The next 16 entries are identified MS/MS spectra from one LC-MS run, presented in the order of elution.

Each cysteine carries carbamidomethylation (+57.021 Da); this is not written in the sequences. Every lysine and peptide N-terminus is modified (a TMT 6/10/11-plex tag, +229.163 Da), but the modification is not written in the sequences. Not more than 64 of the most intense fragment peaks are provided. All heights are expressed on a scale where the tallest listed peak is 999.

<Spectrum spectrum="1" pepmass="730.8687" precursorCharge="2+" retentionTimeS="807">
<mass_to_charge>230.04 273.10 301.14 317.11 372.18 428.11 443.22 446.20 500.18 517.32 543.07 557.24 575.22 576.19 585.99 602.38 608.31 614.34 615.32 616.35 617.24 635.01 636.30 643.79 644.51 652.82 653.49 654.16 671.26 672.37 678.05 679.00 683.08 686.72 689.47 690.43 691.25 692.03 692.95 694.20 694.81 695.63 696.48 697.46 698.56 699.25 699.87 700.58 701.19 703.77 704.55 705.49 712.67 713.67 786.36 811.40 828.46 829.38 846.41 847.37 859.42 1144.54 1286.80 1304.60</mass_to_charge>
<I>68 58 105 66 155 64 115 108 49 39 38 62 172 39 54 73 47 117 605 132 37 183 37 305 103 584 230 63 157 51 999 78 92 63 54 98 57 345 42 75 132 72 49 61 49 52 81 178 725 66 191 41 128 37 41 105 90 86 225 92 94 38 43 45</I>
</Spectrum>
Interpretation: AAAGDDEREAAR (very strong)
Taxon: Pelagomonas calceolata | Observed mass: 1459.723 Da
Marked peaks: 273.10 is a1 | 301.14 is b1 | 317.11 is y3 | 372.18 is b2 | 428.11 is y4-H2O | 443.22 is b3 | 446.20 is y4 | 500.18 is b4 | 602.38 is y5 | 608.31 is b10++ | 615.32 is b5 | 616.35 is b5 isotope | 643.79 is b11++ | 828.46 is y7-H2O | 846.41 is y7 | 847.37 is y7 isotope | 859.42 is b7 | 1144.54 is b9

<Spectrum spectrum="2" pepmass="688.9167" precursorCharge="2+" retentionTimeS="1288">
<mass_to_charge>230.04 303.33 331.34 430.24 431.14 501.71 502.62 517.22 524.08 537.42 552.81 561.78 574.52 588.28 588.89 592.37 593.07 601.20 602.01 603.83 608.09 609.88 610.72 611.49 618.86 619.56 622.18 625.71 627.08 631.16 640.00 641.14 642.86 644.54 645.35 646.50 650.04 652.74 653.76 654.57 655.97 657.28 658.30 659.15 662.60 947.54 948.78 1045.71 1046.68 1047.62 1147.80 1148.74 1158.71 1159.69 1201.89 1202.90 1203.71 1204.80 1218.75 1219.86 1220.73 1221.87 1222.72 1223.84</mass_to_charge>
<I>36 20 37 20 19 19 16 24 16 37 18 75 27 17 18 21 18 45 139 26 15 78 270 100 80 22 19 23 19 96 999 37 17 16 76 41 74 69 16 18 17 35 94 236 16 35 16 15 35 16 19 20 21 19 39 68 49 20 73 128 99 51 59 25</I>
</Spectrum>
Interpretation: TVSQKAER (strong)
Taxon: Pelagomonas calceolata | Observed mass: 1375.819 Da
Marked peaks: 331.34 is b1 | 430.24 is b2 | 517.22 is b3 | 602.01 is b7++ | 645.35 is b4 | 646.50 is b4 isotope | 947.54 is y6 | 1046.68 is y7 | 1047.62 is y7 isotope | 1202.90 is b7 | 1203.71 is b7 isotope

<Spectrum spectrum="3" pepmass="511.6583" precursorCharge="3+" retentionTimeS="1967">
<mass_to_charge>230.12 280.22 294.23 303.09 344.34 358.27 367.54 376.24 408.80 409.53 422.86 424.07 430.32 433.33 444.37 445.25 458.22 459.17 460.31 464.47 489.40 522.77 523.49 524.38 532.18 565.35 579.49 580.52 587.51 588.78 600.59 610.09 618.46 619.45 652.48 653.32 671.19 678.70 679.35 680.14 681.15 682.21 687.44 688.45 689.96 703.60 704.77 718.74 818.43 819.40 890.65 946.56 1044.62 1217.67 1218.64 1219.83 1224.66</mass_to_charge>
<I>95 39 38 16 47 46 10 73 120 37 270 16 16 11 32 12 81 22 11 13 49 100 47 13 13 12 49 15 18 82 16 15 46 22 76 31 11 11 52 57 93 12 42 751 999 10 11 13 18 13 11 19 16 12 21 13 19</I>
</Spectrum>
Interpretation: KQEAELK (very strong)
Observed mass: 1531.953 Da
Marked peaks: 294.23 is b1++ | 376.24 is y1 | 422.86 is b3++ | 458.22 is b4++ | 489.40 is y2 | 522.77 is b5++ | 579.49 is b6++ | 618.46 is y3 | 619.45 is y3 isotope | 687.44 is a2

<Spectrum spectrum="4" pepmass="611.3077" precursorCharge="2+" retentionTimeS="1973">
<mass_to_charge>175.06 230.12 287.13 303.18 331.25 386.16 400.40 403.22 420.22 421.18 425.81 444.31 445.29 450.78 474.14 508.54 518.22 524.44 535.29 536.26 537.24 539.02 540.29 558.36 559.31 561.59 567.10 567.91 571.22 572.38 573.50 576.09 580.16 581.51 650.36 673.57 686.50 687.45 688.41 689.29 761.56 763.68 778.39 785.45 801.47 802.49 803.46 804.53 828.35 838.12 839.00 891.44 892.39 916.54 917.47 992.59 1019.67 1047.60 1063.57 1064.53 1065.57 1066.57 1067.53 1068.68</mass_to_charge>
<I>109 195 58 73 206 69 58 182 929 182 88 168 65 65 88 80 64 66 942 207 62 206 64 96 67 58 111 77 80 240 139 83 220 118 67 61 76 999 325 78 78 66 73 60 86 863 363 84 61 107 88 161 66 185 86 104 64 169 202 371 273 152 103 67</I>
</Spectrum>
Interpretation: TLQDDNMR (very strong)
Taxon: Pelagomonas calceolata | Observed mass: 1220.601 Da
Marked peaks: 175.06 is y1 | 303.18 is a1 | 331.25 is b1 | 403.22 is y3-NH3 | 420.22 is y3 | 421.18 is y3 isotope | 444.31 is b2 | 445.29 is b2 isotope | 518.22 is y4-NH3 | 535.29 is y4 | 536.26 is y4 isotope | 572.38 is b3 | 650.36 is y5 | 687.45 is b4 | 688.41 is b4 isotope | 778.39 is y6 | 785.45 is b5-NH3 | 802.49 is b5 | 803.46 is b5 isotope | 891.44 is y7 | 892.39 is y7 isotope | 916.54 is b6 | 917.47 is b6 isotope | 1047.60 is b7

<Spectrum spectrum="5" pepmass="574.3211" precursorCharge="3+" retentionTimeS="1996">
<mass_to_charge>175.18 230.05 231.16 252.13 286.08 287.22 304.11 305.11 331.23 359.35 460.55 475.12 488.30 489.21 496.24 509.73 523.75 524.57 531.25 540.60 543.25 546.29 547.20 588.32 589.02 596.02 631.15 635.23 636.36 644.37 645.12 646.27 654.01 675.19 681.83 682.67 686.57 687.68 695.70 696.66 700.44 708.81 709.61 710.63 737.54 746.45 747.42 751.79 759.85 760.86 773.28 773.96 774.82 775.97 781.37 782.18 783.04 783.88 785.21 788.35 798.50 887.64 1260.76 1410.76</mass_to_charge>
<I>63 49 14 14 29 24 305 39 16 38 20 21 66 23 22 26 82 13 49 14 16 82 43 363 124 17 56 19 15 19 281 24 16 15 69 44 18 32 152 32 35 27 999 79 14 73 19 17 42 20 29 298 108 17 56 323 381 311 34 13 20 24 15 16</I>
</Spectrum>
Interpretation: ETASKAELEER (very strong)
Observed mass: 1719.941 Da
Marked peaks: 175.18 is y1 | 286.08 is y2-H2O | 304.11 is y2 | 359.35 is b1 | 488.30 is b5++ | 523.75 is b6++ | 531.25 is b3 | 546.29 is y4 | 588.32 is b7++ | 645.12 is b8++ | 681.83 is y10++ | 700.44 is b9-H2O++ | 709.61 is b9++ | 746.45 is y6 | 747.42 is y6 isotope | 773.96 is b10++

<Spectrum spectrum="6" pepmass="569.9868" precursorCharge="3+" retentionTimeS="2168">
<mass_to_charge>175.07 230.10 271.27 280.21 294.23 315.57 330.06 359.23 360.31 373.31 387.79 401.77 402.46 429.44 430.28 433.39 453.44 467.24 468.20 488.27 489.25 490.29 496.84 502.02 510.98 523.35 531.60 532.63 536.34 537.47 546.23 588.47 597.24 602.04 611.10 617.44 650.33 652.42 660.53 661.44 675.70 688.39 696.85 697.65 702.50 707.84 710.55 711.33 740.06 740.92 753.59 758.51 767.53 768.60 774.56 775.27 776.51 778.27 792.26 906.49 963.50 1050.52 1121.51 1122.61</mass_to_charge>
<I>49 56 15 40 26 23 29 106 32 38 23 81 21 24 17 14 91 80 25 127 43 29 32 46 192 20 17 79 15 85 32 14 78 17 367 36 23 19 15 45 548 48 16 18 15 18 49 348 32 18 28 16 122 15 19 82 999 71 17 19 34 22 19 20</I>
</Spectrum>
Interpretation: KASGMSAEEALR (very strong)
Observed mass: 1706.939 Da
Marked peaks: 175.07 is y1 | 294.23 is b1++ | 359.23 is y3 | 360.31 is y3 isotope | 373.31 is b3++ | 401.77 is b4++ | 453.44 is y8++ | 467.24 is b5++ | 488.27 is y4 | 489.25 is y4 isotope | 510.98 is b6++ | 537.47 is b7-H2O++ | 546.23 is b7++ | 611.10 is b8++ | 617.44 is y5 | 675.70 is b9++ | 688.39 is y6 | 711.33 is b10++ | 767.53 is b11++ | 775.27 is y7 | 963.50 is y9 | 1050.52 is y10 | 1121.51 is y11

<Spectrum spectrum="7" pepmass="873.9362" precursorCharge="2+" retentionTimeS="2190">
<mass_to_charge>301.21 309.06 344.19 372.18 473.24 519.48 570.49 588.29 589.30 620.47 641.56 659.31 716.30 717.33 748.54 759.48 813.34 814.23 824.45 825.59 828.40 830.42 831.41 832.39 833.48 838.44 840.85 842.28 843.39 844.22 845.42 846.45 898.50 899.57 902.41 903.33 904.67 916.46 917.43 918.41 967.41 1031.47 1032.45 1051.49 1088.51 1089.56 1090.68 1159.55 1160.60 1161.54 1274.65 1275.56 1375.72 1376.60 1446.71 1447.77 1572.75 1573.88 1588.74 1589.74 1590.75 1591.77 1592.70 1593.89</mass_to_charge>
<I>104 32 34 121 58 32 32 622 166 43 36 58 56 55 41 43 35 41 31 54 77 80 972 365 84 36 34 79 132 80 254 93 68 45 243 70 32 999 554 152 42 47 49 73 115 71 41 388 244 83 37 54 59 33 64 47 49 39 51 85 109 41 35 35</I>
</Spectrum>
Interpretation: AATDAGDAPGATAAAMR (very strong)
Taxon: Pelagomonas calceolata | Observed mass: 1745.858 Da
Marked peaks: 301.21 is b1 | 344.19 is a2 | 372.18 is b2 | 473.24 is b3 | 588.29 is b4 | 589.30 is b4 isotope | 659.31 is b5 | 716.30 is b6 | 813.34 is b7-H2O | 828.40 is y9-NH3 | 831.41 is b7 | 832.39 is b7 isotope | 845.42 is y9 | 846.45 is y9 isotope | 898.50 is y10-H2O | 899.57 is y10-H2O isotope | 902.41 is b8 | 903.33 is b8 isotope | 916.46 is y10 | 917.43 is y10 isotope | 1031.47 is y11 | 1088.51 is y12 | 1089.56 is y12 isotope | 1159.55 is y13 | 1160.60 is y13 isotope | 1274.65 is y14 | 1375.72 is y15 | 1376.60 is y15 isotope | 1446.71 is y16 | 1447.77 is y16 isotope | 1572.75 is b16 | 1573.88 is b16 isotope

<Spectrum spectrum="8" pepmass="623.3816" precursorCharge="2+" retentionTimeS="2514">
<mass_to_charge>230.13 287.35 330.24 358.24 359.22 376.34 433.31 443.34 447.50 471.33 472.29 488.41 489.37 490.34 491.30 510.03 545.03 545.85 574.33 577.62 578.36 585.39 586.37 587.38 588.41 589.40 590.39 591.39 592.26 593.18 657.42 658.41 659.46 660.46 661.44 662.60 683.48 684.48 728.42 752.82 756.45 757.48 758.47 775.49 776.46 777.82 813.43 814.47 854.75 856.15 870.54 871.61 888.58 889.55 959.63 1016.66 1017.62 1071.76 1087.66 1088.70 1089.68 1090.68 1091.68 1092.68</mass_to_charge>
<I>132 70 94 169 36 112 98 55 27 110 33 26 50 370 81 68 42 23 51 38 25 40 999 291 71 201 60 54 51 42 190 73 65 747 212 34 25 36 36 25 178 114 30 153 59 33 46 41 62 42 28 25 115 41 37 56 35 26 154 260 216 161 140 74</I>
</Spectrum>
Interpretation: GALDAVGGK (very strong)
Taxon: Pelagomonas calceolata | Observed mass: 1244.749 Da
Marked peaks: 287.35 is b1 | 330.24 is a2 | 358.24 is b2 | 376.34 is y1 | 433.31 is y2 | 443.34 is a3 | 471.33 is b3 | 490.34 is y3 | 491.30 is y3 isotope | 586.37 is b4 | 587.38 is b4 isotope | 589.40 is y4 | 590.39 is y4 isotope | 657.42 is b5 | 658.41 is b5 isotope | 660.46 is y5 | 661.44 is y5 isotope | 756.45 is b6 | 775.49 is y6 | 776.46 is y6 isotope | 813.43 is b7 | 888.58 is y7 | 889.55 is y7 isotope | 959.63 is y8

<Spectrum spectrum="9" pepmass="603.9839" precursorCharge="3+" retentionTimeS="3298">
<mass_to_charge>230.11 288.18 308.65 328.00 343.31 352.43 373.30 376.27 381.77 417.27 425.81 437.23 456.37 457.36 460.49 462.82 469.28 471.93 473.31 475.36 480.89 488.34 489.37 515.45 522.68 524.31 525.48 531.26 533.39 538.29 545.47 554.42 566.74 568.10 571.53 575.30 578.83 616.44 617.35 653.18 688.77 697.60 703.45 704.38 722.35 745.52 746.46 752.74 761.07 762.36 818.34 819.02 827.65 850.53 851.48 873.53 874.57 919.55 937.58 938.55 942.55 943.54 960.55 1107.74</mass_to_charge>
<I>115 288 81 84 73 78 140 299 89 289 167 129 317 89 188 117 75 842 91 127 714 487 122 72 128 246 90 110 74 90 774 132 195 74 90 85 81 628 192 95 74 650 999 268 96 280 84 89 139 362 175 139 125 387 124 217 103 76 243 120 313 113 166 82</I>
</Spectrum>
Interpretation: LLCEQSFSQAELR (very strong)
Observed mass: 1808.930 Da
Marked peaks: 288.18 is y2 | 343.31 is b1 | 352.43 is y6++ | 417.27 is y3 | 425.81 is y7++ | 456.37 is b2 | 457.36 is b2 isotope | 469.28 is y8++ | 471.93 is b6-H2O++ | 480.89 is b6++ | 488.34 is y4 | 489.37 is y4 isotope | 533.39 is y9++ | 545.47 is b7-H2O++ | 554.42 is b7++ | 616.44 is y5 or b3 | 697.60 is b10++ | 703.45 is y6 | 704.38 is y6 isotope | 745.52 is b4 | 746.46 is b4 isotope | 762.36 is b11++ | 850.53 is y7 | 851.48 is y7 isotope | 873.53 is b5 | 874.57 is b5 isotope | 919.55 is y8-H2O | 937.58 is y8 | 938.55 is y8 isotope | 942.55 is b6-H2O | 943.54 is b6-H2O isotope | 960.55 is b6 | 1107.74 is b7

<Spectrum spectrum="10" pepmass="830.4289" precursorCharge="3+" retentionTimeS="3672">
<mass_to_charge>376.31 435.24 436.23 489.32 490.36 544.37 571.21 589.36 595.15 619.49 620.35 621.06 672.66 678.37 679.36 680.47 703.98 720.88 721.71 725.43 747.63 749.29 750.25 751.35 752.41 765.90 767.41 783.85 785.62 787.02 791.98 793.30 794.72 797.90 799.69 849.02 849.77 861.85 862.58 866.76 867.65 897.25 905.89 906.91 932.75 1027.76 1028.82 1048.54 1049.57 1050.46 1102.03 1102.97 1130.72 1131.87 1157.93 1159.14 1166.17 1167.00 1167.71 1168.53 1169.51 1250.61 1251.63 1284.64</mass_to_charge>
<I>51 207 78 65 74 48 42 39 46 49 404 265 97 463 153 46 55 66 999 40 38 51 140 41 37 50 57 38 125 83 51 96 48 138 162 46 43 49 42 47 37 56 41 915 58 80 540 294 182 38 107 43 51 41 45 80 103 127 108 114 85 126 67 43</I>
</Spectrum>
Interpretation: GFGFEKDSDGVVDAGDFLR (very strong)
Observed mass: 2488.265 Da
Marked peaks: 435.24 is y3 | 436.23 is y3 isotope | 589.36 is y5-H2O | 620.35 is b7++ or b4-H2O | 678.37 is y6 | 679.36 is y6 isotope | 721.71 is b9++ | 750.25 is b10++ | 767.41 is b5 | 793.30 is y7 | 799.69 is b11++ | 849.02 is b12++ | 861.85 is y14++ | 906.91 is b13++ | 1028.82 is y17++ | 1048.54 is y10 | 1049.57 is y10 isotope | 1102.03 is y18++ or b17++ | 1250.61 is y12 | 1251.63 is y12 isotope

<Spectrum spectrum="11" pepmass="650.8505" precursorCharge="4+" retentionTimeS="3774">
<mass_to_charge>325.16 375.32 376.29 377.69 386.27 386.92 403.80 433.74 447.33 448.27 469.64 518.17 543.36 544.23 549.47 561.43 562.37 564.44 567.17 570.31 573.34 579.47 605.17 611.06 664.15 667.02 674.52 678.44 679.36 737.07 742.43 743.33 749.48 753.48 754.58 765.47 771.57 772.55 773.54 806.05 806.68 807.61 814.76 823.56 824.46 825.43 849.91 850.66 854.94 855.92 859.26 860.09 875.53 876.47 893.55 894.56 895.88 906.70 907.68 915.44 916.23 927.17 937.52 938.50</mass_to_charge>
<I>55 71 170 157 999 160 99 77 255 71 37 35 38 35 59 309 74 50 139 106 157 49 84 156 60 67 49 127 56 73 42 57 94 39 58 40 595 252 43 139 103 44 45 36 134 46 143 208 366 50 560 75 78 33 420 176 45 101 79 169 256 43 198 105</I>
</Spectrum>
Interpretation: SFDVAGSPPEQWDAIPLNAK (very strong)
Taxon: Pelagomonas calceolata | Observed mass: 2599.373 Da
Marked peaks: 376.29 is y1 | 386.27 is y5++ | 447.33 is y2 | 448.27 is y2 isotope | 543.36 is y3-H2O | 561.43 is y3 | 562.37 is y3 isotope | 579.47 is b3 | 674.52 is y4 | 678.44 is b4 | 679.36 is b4 isotope | 749.48 is b5 | 771.57 is y5 | 772.55 is y5 isotope | 806.05 is y12++ | 823.56 is b13++ | 854.94 is y13++ | 859.26 is b14++ | 875.53 is b7-H2O | 876.47 is b7-H2O isotope | 893.55 is b7 | 894.56 is b7 isotope | 906.70 is b15-H2O++ | 915.44 is b15++

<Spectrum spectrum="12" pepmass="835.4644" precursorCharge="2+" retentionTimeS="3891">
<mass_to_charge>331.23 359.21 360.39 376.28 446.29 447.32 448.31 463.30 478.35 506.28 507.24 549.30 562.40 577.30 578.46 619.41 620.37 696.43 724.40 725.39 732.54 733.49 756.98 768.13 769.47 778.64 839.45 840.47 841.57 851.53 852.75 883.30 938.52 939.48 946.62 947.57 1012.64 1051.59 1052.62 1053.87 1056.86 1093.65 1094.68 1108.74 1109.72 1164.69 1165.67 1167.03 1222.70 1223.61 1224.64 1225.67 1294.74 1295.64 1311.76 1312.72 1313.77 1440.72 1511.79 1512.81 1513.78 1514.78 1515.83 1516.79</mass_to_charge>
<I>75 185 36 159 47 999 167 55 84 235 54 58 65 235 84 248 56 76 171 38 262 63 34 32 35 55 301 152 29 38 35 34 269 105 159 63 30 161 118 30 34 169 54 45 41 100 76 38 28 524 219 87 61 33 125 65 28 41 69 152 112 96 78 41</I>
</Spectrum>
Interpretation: EFAFDVLGDAK (very strong)
Taxon: Pelagomonas calceolata | Observed mass: 1668.914 Da
Marked peaks: 331.23 is a1 | 359.21 is b1 | 360.39 is b1 isotope | 376.28 is y1 | 447.32 is y2 | 448.31 is y2 isotope | 478.35 is a2 | 506.28 is b2 | 507.24 is b2 isotope | 549.30 is a3 | 562.40 is y3 | 577.30 is b3 | 578.46 is b3 isotope | 619.41 is y4 | 620.37 is y4 isotope | 696.43 is a4 | 724.40 is b4 | 725.39 is b4 isotope | 732.54 is y5 | 733.49 is y5 isotope | 839.45 is b5 | 840.47 is b5 isotope | 938.52 is b6 | 939.48 is b6 isotope | 946.62 is y7 | 947.57 is y7 isotope | 1051.59 is b7 | 1052.62 is b7 isotope | 1093.65 is y8 | 1094.68 is y8 isotope | 1108.74 is b8 | 1164.69 is y9 | 1165.67 is y9 isotope | 1223.61 is b9 | 1224.64 is b9 isotope | 1311.76 is y10 | 1312.72 is y10 isotope

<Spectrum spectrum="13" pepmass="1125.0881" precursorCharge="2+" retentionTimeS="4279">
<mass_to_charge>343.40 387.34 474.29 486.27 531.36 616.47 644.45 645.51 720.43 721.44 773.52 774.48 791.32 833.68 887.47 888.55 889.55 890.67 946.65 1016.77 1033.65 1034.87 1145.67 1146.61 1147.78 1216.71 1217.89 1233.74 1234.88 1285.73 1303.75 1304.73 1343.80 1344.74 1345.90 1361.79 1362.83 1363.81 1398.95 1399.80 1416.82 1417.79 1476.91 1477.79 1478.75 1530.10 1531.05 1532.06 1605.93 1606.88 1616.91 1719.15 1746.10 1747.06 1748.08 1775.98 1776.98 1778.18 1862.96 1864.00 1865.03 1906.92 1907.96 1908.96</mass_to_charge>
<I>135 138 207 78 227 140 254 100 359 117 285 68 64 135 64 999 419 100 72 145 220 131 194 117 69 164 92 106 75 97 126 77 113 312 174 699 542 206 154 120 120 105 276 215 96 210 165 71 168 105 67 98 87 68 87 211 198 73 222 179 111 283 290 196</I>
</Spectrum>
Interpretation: IMGLEDQEASLISFVPDR (very strong)
Taxon: Pelagomonas calceolata | Observed mass: 2248.162 Da
Marked peaks: 343.40 is b1 | 387.34 is y3 | 474.29 is b2 | 486.27 is y4 | 531.36 is b3 | 616.47 is a4 | 644.45 is b4 | 645.51 is b4 isotope | 720.43 is y6 | 721.44 is y6 isotope | 773.52 is b5 | 774.48 is b5 isotope | 833.68 is y7 | 888.55 is b6 | 889.55 is b6 isotope | 946.65 is y8 | 1033.65 is y9 | 1145.67 is b8 | 1146.61 is b8 isotope | 1216.71 is b9 | 1217.89 is b9 isotope | 1233.74 is y11 | 1234.88 is y11 isotope | 1285.73 is b10-H2O | 1303.75 is b10 | 1304.73 is b10 isotope | 1343.80 is y12-H2O | 1344.74 is y12-NH3 | 1345.90 is y12-NH3 isotope | 1361.79 is y12 | 1362.83 is y12 isotope | 1416.82 is b11 | 1417.79 is b11 isotope | 1476.91 is y13 | 1477.79 is y13 isotope | 1605.93 is y14 | 1606.88 is y14 isotope | 1616.91 is b13 | 1775.98 is y16 | 1776.98 is y16 isotope | 1862.96 is b15 | 1864.00 is b15 isotope | 1906.92 is y17 | 1907.96 is y17 isotope

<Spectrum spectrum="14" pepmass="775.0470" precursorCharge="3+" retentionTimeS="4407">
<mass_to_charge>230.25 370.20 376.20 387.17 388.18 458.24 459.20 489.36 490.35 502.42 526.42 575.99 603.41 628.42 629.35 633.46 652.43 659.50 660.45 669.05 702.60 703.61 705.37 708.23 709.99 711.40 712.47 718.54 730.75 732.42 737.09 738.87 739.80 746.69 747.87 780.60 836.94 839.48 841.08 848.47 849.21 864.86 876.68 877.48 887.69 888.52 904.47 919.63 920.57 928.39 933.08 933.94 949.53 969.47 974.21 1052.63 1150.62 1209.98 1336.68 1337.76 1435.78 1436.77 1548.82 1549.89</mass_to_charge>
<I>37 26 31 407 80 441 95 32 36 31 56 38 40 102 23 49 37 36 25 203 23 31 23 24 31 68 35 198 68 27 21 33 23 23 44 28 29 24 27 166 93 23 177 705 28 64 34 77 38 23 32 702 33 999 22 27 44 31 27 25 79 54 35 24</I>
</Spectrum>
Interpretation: GGVEDCGFVDAVLM[+15.9949]GLAPDR (very strong)
Taxon: Pelagomonas calceolata | Observed mass: 2322.119 Da
Marked peaks: 370.20 is y3-NH3 | 387.17 is y3 | 388.18 is y3 isotope | 458.24 is y4 | 459.20 is y4 isotope | 628.42 is y6 | 629.35 is y6 isotope | 633.46 is b10++ | 669.05 is b11++ | 718.54 is b12++ | 738.87 is y14++ | 839.48 is b14-H2O++ | 848.47 is b14++ | 876.68 is y16++ | 888.52 is y8 | 904.47 is b7 | 933.94 is b16++ | 1150.62 is b9 | 1336.68 is b11 | 1337.76 is b11 isotope | 1435.78 is b12 | 1436.77 is b12 isotope | 1548.82 is b13 | 1549.89 is b13 isotope

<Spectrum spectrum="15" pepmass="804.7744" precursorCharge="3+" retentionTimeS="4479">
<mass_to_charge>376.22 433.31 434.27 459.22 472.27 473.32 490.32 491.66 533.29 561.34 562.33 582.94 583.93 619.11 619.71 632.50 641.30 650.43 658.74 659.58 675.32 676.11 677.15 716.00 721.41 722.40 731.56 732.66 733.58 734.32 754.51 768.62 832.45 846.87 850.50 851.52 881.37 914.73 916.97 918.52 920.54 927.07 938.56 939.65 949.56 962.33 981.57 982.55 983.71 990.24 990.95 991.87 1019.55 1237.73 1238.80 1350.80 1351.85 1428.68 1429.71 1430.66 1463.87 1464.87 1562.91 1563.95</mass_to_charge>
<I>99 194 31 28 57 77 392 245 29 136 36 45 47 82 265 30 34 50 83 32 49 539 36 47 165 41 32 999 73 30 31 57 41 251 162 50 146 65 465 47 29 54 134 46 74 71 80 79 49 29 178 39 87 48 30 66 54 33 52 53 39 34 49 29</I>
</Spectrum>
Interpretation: VLYEGFPMALLVECAGGK (very strong)
Taxon: Pelagomonas calceolata | Observed mass: 2411.301 Da
Marked peaks: 376.22 is y1 | 433.31 is y2 | 434.27 is y2 isotope | 473.32 is y3-NH3 | 490.32 is y3 | 561.34 is y4 | 562.33 is y4 isotope | 619.71 is b9++ | 676.11 is b10++ | 721.41 is y5 | 722.40 is y5 isotope | 732.66 is b11++ | 734.32 is b4 | 832.45 is y6-H2O | 846.87 is b13++ | 850.50 is y6 | 851.52 is y6 isotope | 920.54 is b6-H2O | 938.56 is b6 | 939.65 is b6 isotope | 949.56 is y7 | 981.57 is b16-H2O++ | 990.95 is b16++ | 1237.73 is b9 | 1238.80 is b9 isotope | 1350.80 is b10 | 1351.85 is b10 isotope | 1463.87 is b11 | 1464.87 is b11 isotope | 1562.91 is b12 | 1563.95 is b12 isotope

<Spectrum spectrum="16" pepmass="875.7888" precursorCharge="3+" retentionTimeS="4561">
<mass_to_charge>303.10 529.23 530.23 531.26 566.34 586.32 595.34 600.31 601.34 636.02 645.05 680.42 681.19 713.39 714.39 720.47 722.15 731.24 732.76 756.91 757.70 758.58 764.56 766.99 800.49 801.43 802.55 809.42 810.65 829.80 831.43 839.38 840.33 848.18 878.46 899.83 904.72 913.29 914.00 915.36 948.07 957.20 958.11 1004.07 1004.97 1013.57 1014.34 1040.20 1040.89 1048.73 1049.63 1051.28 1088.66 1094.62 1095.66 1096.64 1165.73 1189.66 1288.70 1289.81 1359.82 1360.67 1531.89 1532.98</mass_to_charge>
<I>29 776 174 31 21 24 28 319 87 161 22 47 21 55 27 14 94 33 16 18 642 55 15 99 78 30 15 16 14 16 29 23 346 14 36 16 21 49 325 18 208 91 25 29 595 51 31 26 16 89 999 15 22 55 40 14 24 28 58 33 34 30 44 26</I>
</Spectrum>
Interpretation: QADGYNPLTVATAFFSLAPEGAR (very strong)
Taxon: Pelagomonas calceolata | Observed mass: 2624.345 Da
Marked peaks: 303.10 is y3 | 529.23 is y5 | 530.23 is y5 isotope | 600.31 is y6 | 636.02 is b10-H2O++ | 680.42 is b11++ | 713.39 is y7 | 714.39 is y7 isotope | 722.15 is b12-H2O++ | 757.70 is b13-H2O++ | 800.49 is y8 | 801.43 is y8 isotope | 840.33 is b14++ | 878.46 is b6 | 948.07 is b16-H2O++ | 957.20 is b16++ | 1004.07 is y19-H2O++ | 1040.20 is b18-H2O++ | 1048.73 is b18++ | 1094.62 is y10 | 1095.66 is y10 isotope | 1165.73 is y11 | 1189.66 is b9 | 1288.70 is b10 | 1289.81 is b10 isotope | 1359.82 is b11 | 1360.67 is b11 isotope | 1531.89 is b13 | 1532.98 is b13 isotope

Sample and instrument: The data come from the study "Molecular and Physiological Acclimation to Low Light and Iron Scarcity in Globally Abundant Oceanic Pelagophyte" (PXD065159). organism=Pelagomonas calceolata. The study examines how the marine pelagophyte Pelagomonas calceolata acclimates to combined iron and light limitation. Cultures grown at high or low light and iron replete, deplete, or iron-resupplied were sampled at day and night for TMT-labelled proteomics, pooled into five TMT 10-plex sets with internal reference channels and fractionated by high-pH chromatography. Cell pellets lysed, proteins reduced, alkylated, trypsin digested, C18 desalted, TMT10plex labelled with pooled reference channels, five sets fractionated by high-pH C18 and analysed on an LTQ Orbitrap Velos. Recorded for this sample: strain: CCMP1756; material: cells; medium: Aquil synthetic seawater; mixed conditions: iron replete, deplete and resupply at high and low light, day and night, plus pooled reference; fraction: 9. Proteins were cut into peptides with trypsin. Instrument: LTQ Orbitrap Velos; fragmentation: CID. Fragment masses are of low resolution, good to about 0.5 m/z.